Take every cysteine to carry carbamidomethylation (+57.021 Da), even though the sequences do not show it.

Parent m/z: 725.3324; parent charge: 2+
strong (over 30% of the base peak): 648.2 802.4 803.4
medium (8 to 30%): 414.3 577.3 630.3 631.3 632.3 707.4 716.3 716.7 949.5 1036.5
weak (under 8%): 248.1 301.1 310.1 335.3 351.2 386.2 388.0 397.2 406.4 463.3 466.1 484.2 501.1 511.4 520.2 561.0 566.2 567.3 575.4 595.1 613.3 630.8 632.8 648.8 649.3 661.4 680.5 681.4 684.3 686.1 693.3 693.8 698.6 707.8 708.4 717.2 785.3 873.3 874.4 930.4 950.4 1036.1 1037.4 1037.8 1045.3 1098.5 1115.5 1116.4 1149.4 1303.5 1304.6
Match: ADNLSM(ox)PQGGGASTK
Confidence: 0.99
Also possible: -
Modified residues: oxidation on M6
Calculated monoisotopic mass: 1448.6566 Da
Precursor mass error: -4.3 ppm
Intensity explained: 67%
Bond coverage: 11 of 14
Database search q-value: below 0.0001
Protein: Uncharacterized protein (AB1Y20_009519, A0AB34K4G8)
Residues: 1247-1261
Protein's organism: Prymnesium parvum
Measured neutral mass: 1448.650 Da
Residues whose order the peaks leave open: A1-N3, P7-Q8
Explained peaks: 248.1 is y2, 335.3 is y3, 406.4 is y4, 463.3 is y5, 520.2 is y6, 577.3 is y7, 802.4 is y9, 949.5 is y10, 1036.5 is y11, 575.4 is y12++, 301.1 is b3, 414.3 is b4, 501.1 is b5, 648.2 is b6, 873.3 is b8, 930.4 is b9, 1115.5 is b12, 1303.5 is b14, 397.2 is b4-NH3, 484.2 is b5-NH3, 630.3 is b6-H2O, 1098.5 is b12-NH3, 386.2 is a4, 716.3 is p-H2O++, 803.4 is y9 isotope, 950.4 is y10 isotope, 1037.4 is y11 isotope

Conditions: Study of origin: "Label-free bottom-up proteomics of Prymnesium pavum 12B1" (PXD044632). Sample origin: Prymnesium parvum. Conditions of this sample: strain: 12B1; material: lyophilized cell pellet; extract: tryptic peptides (urea/SDS lysate). Enzyme used for proteolysis: trypsin. The instrument was Orbitrap Fusion, and the fragmentation method was CID. Low-resolution MS/MS; allow 0.5 m/z on fragment masses.